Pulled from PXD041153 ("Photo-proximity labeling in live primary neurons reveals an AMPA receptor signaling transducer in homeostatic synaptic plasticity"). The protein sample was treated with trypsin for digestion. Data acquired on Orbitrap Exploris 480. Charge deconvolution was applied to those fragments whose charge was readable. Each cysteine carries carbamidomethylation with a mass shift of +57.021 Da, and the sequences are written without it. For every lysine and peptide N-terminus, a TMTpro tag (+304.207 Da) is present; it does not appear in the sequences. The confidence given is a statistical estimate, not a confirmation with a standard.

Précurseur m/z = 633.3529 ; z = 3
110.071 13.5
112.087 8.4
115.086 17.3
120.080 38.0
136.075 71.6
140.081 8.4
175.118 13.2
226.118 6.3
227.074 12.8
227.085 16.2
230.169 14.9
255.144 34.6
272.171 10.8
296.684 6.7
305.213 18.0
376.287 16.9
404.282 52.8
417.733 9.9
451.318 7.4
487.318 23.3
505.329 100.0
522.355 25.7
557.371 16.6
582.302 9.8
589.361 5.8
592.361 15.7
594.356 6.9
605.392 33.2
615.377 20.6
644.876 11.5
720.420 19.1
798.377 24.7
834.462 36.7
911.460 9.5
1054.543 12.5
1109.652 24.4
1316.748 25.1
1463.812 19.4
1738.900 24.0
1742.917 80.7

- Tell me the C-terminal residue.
  Arginine, symbol R.

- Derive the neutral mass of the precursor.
  First m/z − 1.00728, then × 3: 1897.037 Da.

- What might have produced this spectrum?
  RIPQSTLSEFYPR
Match probability: 99%

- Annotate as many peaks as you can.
  175.118,y1+
272.171,y2+
582.302,y4+
798.377,y6+
911.460,y7+
594.356,b8++
1316.748,b9+
1463.812,b10+
255.144,y2-NH3+
557.371,b2-NH3+
112.087,imm R-NH3
120.080,imm F
136.075,imm Y
305.213,cleaved tag

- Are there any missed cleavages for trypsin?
  1 left uncut: after R1.

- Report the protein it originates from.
  V-type proton ATPase subunit B, brain isoform (Atp6v1b2, P62815), residues 494 to 506.

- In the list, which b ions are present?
  b8, b9 and b10.

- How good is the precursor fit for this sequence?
  Computed m/z 633.3534, giving -0.7 ppm error.